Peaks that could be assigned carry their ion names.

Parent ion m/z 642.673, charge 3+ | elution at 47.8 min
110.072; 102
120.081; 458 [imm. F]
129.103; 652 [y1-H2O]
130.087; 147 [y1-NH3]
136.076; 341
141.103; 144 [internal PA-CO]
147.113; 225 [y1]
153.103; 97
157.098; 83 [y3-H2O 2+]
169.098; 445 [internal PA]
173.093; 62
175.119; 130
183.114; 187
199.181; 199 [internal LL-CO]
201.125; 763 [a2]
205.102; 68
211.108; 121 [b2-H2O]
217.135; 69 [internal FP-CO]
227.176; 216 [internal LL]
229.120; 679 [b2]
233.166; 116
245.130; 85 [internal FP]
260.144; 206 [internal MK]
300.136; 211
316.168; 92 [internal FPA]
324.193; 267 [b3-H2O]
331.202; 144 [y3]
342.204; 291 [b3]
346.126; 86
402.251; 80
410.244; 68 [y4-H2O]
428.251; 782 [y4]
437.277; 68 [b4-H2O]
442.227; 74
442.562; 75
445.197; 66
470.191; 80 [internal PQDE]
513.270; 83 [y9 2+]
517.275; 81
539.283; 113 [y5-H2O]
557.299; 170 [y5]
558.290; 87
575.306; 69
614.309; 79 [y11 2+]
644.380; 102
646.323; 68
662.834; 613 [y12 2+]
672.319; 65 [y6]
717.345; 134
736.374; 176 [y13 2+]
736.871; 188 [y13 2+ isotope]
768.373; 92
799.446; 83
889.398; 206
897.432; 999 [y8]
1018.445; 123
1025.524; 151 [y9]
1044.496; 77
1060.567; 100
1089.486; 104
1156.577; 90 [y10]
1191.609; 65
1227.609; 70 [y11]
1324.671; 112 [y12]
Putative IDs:
- EVLLFPAMKPQDEPPSK - 0.99
Chemical formula: C88H140N20O26S
Monoisotopic mass: 1924.9968 Da
Residues whose order the peaks leave open: E1-V2, P10-Q11, P15-S16

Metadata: The peptides result from digestion with trypsin. Fragmentation by HCD.